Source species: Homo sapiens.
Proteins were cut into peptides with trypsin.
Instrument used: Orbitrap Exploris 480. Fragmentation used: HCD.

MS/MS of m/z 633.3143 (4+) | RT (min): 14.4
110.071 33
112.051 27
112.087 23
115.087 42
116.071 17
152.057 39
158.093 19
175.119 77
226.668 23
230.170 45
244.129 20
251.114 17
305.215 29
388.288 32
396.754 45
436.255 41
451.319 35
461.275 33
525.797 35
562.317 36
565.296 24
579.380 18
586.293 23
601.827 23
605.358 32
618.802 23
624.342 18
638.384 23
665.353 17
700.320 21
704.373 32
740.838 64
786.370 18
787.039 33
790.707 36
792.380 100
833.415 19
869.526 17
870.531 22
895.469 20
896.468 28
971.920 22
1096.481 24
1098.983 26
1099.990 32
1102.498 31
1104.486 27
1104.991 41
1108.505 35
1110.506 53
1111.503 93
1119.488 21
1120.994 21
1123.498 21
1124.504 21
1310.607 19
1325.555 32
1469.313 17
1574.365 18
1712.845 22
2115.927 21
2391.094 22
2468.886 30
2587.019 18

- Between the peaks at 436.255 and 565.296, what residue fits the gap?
  They sit 129.041 apart, and that matches glutamate (E) (residue mass 129.043).

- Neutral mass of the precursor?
  It is 2529.228 Da, since (m/z − 1.00728) × 4 gives that value.

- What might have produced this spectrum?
  [TMTpro]-MERETNGNEDEEGRQK[TMTpro]
Est. probability: 99%
Alternative assignments: nothing close

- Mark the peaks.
  451.319 [y1]; 579.380 [y2]; 396.754 [y4 2+]; 461.275 [y5 2+]; 525.797 [y6 2+]; 436.255 [b1]; 565.296 [b2]; 618.802 [b8 2+]; 740.838 [b10 2+]; 704.373 [b3-NH3]; 833.415 [b4-NH3]; 112.087 [immonium R-NH3]; 305.215 [tag ion]

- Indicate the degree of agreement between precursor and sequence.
  m/z calculated: 633.3166. Resulting error: -3.7 ppm.